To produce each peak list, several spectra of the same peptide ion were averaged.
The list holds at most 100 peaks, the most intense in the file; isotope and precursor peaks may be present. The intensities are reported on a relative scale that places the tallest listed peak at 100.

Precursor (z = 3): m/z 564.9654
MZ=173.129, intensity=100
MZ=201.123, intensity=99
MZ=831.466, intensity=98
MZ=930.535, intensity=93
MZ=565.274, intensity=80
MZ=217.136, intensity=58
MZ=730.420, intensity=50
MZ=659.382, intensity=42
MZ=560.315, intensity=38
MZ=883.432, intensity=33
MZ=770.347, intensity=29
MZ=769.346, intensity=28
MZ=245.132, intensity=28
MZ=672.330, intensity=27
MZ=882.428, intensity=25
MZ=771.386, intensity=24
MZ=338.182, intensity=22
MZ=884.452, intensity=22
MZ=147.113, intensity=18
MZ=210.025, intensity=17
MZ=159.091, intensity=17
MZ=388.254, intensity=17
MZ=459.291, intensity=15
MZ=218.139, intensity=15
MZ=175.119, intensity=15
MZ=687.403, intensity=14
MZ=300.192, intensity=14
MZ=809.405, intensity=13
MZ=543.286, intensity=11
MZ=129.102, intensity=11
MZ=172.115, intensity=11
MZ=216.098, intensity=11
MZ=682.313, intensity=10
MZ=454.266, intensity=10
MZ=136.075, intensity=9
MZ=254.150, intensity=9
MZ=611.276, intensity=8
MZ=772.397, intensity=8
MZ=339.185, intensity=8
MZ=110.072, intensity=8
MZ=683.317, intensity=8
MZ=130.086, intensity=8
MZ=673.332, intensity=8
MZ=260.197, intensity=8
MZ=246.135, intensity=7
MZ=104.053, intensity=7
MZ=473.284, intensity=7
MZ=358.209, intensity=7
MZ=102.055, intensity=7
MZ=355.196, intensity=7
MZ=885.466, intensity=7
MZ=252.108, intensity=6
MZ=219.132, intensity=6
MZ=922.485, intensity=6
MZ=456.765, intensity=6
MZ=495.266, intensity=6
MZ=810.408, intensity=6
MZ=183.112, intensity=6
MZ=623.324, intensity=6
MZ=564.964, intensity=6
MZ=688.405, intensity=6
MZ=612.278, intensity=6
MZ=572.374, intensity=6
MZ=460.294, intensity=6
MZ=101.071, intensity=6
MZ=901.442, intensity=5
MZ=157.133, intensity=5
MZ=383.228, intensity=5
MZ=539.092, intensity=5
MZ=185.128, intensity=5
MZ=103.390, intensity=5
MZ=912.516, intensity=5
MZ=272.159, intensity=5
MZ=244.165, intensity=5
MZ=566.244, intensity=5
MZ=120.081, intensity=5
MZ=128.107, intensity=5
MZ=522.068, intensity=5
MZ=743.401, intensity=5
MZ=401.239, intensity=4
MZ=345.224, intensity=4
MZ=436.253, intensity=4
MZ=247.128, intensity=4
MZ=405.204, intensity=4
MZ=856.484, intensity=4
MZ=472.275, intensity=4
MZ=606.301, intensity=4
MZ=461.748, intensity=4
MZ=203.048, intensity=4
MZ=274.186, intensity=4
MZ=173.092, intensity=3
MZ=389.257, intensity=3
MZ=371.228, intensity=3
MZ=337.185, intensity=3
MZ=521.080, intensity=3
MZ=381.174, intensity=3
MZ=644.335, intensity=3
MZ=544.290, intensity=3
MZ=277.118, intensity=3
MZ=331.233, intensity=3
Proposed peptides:
  RGITDEVLWQHNPK: probable, 90%
Molecular formula: C75H117N23O22; From protein: L-carnitine CoA-transferase (caiB, P31572); Residues: 104-117; Stretches of unproven order: R1-D5
Interpreted peaks:
- 147.113: y1
- 244.165: y2
- 358.209: y3
- 495.266: y4
- 623.324: y5
- 809.405: y6
- 405.204: y6++
- 922.485: y7
- 461.748: y7++
- 543.286: b5
- 672.330: b6
- 129.102: y1-H2O
- 130.086: y1-NH3
- 606.301: y5-NH3
- 644.335: a6
- 564.964: precursor+++
- 101.071: Q immonium
- 102.055: E immonium
- 110.072: H immonium
- 159.091: W immonium
- 544.290: b5 isotope
- 673.332: b6 isotope
- 810.408: y6 isotope

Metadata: The sample was prepared from Escherichia coli. Fragmented by HCD.